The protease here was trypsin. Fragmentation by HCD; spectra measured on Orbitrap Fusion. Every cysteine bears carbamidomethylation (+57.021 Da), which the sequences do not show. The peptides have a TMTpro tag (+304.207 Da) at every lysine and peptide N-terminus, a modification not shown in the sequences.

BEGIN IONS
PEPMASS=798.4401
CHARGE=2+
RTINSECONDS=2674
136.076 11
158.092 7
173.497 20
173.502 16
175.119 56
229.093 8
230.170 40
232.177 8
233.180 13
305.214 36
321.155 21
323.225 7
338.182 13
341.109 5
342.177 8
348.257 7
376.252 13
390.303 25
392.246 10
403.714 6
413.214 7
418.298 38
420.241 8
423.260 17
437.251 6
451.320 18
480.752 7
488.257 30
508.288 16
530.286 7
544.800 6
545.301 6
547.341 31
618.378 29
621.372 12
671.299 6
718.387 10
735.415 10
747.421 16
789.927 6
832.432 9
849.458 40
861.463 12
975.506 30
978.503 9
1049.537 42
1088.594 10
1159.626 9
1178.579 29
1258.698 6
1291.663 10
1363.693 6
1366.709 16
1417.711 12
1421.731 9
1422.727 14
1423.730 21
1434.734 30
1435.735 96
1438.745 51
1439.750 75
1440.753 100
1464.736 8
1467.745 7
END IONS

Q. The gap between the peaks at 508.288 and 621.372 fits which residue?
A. Gap 113.084: leucine or isoleucine (L/I), residue mass 113.084.

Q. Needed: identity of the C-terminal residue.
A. R = arginine.

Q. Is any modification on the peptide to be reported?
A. Negative.

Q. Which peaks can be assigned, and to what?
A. 175.119 [y1 +R], 338.182 [y2 +Y], 437.251 [y3 +V], 508.288 [y4 +A], 621.372 [y5 +L], 735.415 [y6 +N], 849.458 [y7 +N], 978.503 [y8 +E], 1049.537 [y9 +A], 1178.579 [y10 +E], 418.298 [b1 +L], 547.341 [b2 +E], 618.378 [b3 +A], 747.421 [b4 +E], 861.463 [b5 +N], 975.506 [b6 +N], 1088.594 [b7 +L], 1159.626 [b8 +A], 1258.698 [b9 +V], 158.092 [y1-NH3], 321.155 [y2-NH3], 718.387 [y6-NH3], 832.432 [y7-NH3], 480.752 [y8-H2O(2+)], 390.303 [a1], 789.927 [precursor-NH3(2+)], 229.093 [int. NN], 342.177 [int. NNL], 413.214 [int. NNLA], 136.076 [Imm-Y], 305.214 [intact tag]

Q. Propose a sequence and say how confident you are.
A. LEAENNLAVYR - 99%

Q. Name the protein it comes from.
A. Glial fibrillary acidic protein (Gfap, P47819), residues 161 to 171.